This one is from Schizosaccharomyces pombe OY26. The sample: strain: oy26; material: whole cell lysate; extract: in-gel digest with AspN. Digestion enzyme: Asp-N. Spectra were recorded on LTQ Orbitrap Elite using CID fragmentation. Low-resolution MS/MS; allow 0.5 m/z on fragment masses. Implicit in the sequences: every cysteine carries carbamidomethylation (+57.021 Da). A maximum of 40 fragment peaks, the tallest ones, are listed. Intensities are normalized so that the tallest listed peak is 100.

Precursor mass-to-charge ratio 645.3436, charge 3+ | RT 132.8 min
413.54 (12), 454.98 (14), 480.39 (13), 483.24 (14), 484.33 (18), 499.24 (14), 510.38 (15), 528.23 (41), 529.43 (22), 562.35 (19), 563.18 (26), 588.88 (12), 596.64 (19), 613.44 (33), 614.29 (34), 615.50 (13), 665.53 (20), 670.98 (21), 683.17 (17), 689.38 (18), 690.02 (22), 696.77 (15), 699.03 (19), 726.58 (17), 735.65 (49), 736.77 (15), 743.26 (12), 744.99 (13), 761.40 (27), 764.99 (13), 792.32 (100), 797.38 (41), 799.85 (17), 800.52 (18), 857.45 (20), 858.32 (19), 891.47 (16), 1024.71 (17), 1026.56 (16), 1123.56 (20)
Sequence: DSMLEIIQLVGKSALSET 0.90
Elemental formula: C83H144N20O30S
Calculated mass: 1933.0078 Da
Precursor error: +0.6 ppm
Cleavages seen: 4 of 17
Protein: V-type proton ATPase catalytic subunit A (vma1, P31406)
Position in protein: 495-512
Taxon: Schizosaccharomyces pombe
Assigned peaks: 792.32 is y8+; 891.47 is y9+; 689.38 is b6+; 799.85 is b15++; 699.03 is b13-H2O++; 735.65 is y7+ or y14-H2O++